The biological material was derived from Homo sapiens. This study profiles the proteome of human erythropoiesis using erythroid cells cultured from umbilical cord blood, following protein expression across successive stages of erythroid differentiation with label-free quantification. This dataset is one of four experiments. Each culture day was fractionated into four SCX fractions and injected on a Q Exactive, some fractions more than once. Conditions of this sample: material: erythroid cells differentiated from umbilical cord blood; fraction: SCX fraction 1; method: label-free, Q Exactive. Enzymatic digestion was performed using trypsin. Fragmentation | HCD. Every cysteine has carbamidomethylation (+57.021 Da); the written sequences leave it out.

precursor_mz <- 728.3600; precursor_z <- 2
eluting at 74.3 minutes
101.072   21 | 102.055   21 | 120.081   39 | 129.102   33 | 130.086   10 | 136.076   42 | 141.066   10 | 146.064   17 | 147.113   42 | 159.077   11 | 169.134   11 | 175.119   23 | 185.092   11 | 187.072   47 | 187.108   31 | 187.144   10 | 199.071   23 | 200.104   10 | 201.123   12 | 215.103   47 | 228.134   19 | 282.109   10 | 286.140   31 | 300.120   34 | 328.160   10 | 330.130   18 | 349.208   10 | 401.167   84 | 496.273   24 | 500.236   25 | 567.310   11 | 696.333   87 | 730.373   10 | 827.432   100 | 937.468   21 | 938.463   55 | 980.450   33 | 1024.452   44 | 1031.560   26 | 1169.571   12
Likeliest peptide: ADVDVQPYAFTTK selected as M+1 (90%)
PTMs: none | Elemental formula: C66H99N15O22 | Theoretical neutral mass: 1453.7089 Da | Share of listed intensity explained: 65% | Bonds covered: 10 of 12 | Species: Homo sapiens | Measured neutral mass: 1454.705 Da (M+1 peak)
Assignments: imm(Q) 101.07, imm(F) 120.08, y1-H2O+ 129.10, y1-NH3+ 130.09, imm(Y) 136.08, y1+ 147.11, a2+ 159.08, b2+ 187.07, int. DV-CO 187.11, int. DV 215.10, int. VQ 228.13, b3+ 286.14, int. DVD 330.13, y3+ 349.21, b4+ 401.17, y4+ 496.27, b5+ 500.24, y5+ 567.31, y6+ 730.37, y7+ 827.43, y8-H2O+ 937.47, y8-NH3+ 938.46, y10+ 1169.57